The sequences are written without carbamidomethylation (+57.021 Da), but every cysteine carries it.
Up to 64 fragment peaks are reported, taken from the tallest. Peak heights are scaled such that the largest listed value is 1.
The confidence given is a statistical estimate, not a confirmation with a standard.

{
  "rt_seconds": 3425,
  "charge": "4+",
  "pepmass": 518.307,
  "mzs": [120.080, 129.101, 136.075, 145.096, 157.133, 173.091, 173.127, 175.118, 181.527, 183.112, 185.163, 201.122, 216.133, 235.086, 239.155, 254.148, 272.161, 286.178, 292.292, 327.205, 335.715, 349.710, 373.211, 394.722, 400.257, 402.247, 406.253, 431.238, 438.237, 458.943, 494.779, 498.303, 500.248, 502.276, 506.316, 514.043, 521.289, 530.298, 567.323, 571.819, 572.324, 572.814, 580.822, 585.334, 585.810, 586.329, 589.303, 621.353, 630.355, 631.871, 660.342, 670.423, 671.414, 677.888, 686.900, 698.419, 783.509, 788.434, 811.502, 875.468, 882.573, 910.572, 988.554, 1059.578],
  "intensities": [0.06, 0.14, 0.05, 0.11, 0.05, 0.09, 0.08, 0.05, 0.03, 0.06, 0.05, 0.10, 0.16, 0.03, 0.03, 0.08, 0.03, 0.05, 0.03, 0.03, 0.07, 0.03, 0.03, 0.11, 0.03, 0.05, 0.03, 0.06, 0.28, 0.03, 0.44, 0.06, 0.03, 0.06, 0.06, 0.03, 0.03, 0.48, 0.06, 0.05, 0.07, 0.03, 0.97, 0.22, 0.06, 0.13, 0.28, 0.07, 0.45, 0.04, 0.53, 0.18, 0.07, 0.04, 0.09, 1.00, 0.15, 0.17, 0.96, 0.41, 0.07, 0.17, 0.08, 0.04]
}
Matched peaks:
175.118 → y1+
431.238 → y3+
502.276 → y4+
589.303 → y5+
660.342 → y6+
788.434 → y7+
394.722 → y7++
875.468 → y8+
438.237 → y8++
988.554 → y9+
494.779 → y9++
530.298 → y10++
580.822 → y11++
630.355 → y12++
686.900 → y13++
498.303 → b4+
585.334 → b5+
698.419 → b6+
349.710 → b6++
811.502 → b7+
406.253 → b7++
910.572 → b8+
506.316 → b9++
521.289 → y10-H2O++
571.819 → y11-H2O++
621.353 → y12-H2O++
677.888 → y13-H2O++
567.323 → b5-H2O+
670.423 → a6+
783.509 → a7+
882.573 → a8+
514.043 → precursor-NH3++++
145.096 → int TA-CO
173.091 → int TA
173.127 → int SL-CO
183.112 → int SL-H2O
201.122 → int SL
216.133 → int SK
254.148 → int VTA-H2O
272.161 → int VTA
286.178 → int TAI
373.211 → int TAIS
400.257 → int AISK
572.324 → y11-H2O++ M+1
Peptide: IRVESLLVTAISKASAQQR
Probability: 0.99
Modified residues: none
Formula: C89H160N28O28
Calculated mass: 2069.1957 Da
Taxon: Homo sapiens
Precursor neutral mass: 2069.199 Da
Order taken from the database: I1-E4

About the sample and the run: The specimen is from Homo sapiens. Recorded for this sample: strain: HAP1; material: cells; genotype: ADO knockout, transfected with JUNB-FLAG plasmid; health: chronic myelogenous leukemia derived cell line; treatment: non-targeting control siRNA; dose: 25 nM siRNA; medium: IMDM; extract: JUNB-FLAG immunoprecipitation (Flag-Trap), Arg-C digest. Setup: Orbitrap Eclipse, HCD.